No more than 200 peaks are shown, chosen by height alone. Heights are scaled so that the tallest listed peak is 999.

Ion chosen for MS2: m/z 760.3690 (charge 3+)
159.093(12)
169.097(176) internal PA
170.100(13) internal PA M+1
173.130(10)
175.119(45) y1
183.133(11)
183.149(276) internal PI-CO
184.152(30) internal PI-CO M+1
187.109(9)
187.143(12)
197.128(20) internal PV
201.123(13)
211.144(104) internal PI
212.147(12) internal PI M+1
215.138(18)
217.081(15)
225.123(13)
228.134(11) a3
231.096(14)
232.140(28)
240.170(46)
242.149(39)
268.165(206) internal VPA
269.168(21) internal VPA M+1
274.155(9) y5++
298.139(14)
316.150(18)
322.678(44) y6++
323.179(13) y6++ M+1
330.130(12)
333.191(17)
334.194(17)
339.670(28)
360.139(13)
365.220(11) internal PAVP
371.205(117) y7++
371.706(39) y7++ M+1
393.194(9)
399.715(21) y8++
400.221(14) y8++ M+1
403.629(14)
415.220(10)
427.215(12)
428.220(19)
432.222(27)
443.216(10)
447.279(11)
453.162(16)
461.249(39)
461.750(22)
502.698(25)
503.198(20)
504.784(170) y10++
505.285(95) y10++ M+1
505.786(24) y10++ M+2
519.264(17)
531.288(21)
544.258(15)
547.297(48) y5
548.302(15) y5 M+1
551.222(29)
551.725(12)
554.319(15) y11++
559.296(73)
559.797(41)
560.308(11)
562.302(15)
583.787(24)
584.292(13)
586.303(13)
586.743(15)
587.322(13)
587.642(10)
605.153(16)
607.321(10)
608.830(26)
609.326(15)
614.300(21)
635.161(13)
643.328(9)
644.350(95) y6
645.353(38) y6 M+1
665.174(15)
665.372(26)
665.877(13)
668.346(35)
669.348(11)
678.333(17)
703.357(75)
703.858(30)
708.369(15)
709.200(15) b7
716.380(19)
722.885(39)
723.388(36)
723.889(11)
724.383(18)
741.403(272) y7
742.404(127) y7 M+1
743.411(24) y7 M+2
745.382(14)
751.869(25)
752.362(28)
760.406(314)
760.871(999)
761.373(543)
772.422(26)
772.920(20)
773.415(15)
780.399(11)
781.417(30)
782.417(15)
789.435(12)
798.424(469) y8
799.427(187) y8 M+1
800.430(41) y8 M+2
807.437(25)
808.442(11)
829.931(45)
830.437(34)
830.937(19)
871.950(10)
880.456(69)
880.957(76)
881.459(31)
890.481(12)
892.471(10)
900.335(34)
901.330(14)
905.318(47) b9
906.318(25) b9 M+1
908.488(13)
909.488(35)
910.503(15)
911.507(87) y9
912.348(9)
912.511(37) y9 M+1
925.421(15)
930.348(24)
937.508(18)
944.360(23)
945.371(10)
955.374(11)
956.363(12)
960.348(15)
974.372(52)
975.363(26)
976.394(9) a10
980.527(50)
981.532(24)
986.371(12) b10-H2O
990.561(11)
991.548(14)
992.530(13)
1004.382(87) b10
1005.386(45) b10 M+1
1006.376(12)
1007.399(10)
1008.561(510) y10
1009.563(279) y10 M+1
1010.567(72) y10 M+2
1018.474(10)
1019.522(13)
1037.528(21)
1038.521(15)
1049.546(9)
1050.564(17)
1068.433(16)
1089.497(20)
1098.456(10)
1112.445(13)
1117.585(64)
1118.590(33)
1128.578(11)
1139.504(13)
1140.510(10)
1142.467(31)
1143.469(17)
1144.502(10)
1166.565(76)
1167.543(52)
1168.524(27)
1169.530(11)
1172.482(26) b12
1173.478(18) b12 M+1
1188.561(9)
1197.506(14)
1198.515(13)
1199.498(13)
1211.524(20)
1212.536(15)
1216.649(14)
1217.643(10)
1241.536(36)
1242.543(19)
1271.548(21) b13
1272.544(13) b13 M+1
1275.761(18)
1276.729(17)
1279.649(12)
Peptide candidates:
- ASPSPTDPVVPAVPIGPPPAGFR with an iron(III) ion in place of three protons (+52.911 Da); the site is not settled, 0.90
Neutral mass: 2278.085 Da

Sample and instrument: Organisms in this study: Homo sapiens and Mus musculus. The digestion used trypsin. Acquisition instrument: Q Exactive.